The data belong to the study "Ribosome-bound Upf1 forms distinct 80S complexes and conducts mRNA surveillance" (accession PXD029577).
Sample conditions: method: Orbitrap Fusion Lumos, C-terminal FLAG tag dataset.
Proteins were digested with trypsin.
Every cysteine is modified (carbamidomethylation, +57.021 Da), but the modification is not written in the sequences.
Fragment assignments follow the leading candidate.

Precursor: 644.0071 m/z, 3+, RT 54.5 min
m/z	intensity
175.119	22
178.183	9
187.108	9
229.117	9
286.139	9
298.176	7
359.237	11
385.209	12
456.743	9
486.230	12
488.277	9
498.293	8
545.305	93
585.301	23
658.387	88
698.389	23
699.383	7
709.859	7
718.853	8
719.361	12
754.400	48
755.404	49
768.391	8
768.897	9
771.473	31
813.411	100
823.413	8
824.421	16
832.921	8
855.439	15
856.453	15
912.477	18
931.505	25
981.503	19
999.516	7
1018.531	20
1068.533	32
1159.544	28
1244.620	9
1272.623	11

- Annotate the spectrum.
  175.119 → y1
187.108 → int VS
229.117 → int ID
359.237 → y3
456.743 → b8++
486.230 → b4
488.277 → y4
545.305 → y5
585.301 → b5
658.387 → y6
698.389 → b6
771.473 → y7
813.411 → b7
912.477 → b8
931.505 → y8
981.503 → b9-H2O
999.516 → b9
1018.531 → y9
1159.544 → b10
1272.623 → b11

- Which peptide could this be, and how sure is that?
  DRVDVIDVSCIIGEAIR
Estimated probability: 99%